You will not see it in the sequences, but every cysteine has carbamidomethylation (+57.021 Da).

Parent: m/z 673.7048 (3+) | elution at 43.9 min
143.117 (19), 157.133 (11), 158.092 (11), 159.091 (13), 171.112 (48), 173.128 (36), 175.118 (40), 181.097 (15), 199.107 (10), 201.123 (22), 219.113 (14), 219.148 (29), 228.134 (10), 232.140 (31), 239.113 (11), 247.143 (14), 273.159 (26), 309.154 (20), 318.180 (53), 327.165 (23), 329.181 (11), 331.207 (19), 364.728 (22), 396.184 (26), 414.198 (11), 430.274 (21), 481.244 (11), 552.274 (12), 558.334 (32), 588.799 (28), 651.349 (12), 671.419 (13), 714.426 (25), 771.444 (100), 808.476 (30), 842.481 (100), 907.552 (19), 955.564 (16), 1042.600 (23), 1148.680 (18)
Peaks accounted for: 175.118 is y1+; 232.140 is y2+; 331.207 is y3+; 430.274 is y4+; 558.334 is y5+; 714.426 is y7+; 771.444 is y8+; 842.481 is y9+; 955.564 is y10+; 1042.600 is y11+; 171.112 is b2+; 318.180 is b3+; 651.349 is b6+; 158.092 is y1-NH3+; 143.117 is a2+; 173.128 is internal-SL-CO; 181.097 is internal-PT-H2O; 199.107 is internal-PT; 201.123 is internal-SL; 219.113 is internal-AF; 219.148 is internal-FV-CO; 228.134 is internal-VQ; 247.143 is internal-FV; 309.154 is internal-PTQ-H2O; 327.165 is internal-PTQ; 329.181 is internal-QSL; 414.198 is internal-PTQS; 481.244 is internal-AFVY
Rank 1: VAFVYAPTQSLAGGVQVVGR (prob. 0.99)
Formula: C92H147N25O26
Monoisotopic mass: 2018.0949 Da
Bonds covered: 13 of 19
Precursor neutral mass: 2018.093 Da

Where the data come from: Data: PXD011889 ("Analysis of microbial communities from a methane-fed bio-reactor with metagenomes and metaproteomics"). Sample conditions: organism: bioreactor microbial community (Methylocystis, Pseudoxanthomonas, Meiothermus); treatment: methane with selenate as electron acceptor. The digest was prepared with trypsin. Mass spectrometer Q Exactive Plus, fragmentation HCD.